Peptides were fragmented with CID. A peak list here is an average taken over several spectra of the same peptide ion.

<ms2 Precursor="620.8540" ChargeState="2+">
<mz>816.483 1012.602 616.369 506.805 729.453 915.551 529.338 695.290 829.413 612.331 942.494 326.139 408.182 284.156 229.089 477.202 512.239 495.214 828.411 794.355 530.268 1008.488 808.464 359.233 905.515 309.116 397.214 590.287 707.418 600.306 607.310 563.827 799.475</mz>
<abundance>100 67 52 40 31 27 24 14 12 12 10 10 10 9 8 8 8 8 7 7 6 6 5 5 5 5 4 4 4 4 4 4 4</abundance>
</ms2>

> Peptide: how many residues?
The peptide has 12 residues.

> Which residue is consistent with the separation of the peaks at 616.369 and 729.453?
Between the peaks lies a gap of 113.084, matching leucine or isoleucine (L/I), for which the residue mass is 113.084.

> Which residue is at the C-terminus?
Arginine, i.e. R.

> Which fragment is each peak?
b2 229.089, int(PVS) 284.156, b3-NH3 309.116, b3 326.139, y3 359.233, b4-NH3 408.182, b5-NH3 495.214, y10^2 506.805, b5 512.239, y5 529.338, y11^2 563.827, b6-H2O 607.310, parent-NH3^2 612.331, y6 616.369, y7 729.453, y8 816.483, y9 915.551, y10 1012.602

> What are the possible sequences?
NNPVSLSGLLAR (prob. 99%)

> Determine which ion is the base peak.
m/z 816.483: y8, the last 8 residues (SLSGLLAR), charge 1+.

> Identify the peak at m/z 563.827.
m/z: 563.827 | Ion: y11^2 | Description: the last 11 residues (NPVSLSGLLAR), charge 2+

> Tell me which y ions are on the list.
y3, y5, y6, y7, y8, y9, y10 and y11.

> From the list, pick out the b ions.
b2, b3 and b5.